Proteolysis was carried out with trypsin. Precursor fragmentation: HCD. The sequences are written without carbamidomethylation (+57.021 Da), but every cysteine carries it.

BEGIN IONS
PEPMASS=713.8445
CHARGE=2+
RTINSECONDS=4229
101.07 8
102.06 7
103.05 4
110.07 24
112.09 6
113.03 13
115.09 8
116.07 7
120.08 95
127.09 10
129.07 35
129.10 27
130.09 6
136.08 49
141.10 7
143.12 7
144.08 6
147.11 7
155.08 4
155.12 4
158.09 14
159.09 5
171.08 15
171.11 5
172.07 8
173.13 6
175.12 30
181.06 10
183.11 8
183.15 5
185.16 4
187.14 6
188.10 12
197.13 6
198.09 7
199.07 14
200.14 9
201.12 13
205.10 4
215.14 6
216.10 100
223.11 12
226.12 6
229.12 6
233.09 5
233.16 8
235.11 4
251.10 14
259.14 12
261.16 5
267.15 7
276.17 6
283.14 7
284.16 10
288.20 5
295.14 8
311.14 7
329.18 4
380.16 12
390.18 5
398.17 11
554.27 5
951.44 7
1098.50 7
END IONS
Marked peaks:
216.10: b2
120.08: imm(F)
136.08: imm(Y)
175.12: y1
158.09: y1-NH3
251.10: int(SY)
199.07: b2-NH3
380.16: int(FSY-H2O)
259.14: y2-NH3
223.11: int(SY-CO)
188.10: a2
398.17: int(FSY)
295.14: int(FF)
233.16: int(IF-CO)
951.44: y7
1098.50: y8
198.09: b2-H2O
311.14: int(YF)
267.15: int(FF-CO)
283.14: int(YF-CO)
276.17: y2
112.09: imm(R-NH3)
233.09: int(MT)
261.16: int(IF)
390.18: y3-NH3
554.27: y4
205.10: int(MT-CO)
235.11: int(FS)
329.18: b3
ID: TNIFSYFFMTR (confident, 99%)
PTMs: none
Molecular formula: C68H95N15O17S
Monoisotopic mass: 1425.6751 Da
Mass error: -0.5 ppm
Explained intensity: 60%
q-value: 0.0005
Residues whose order the peaks leave open: T1-N2, S5-F7, F8-M9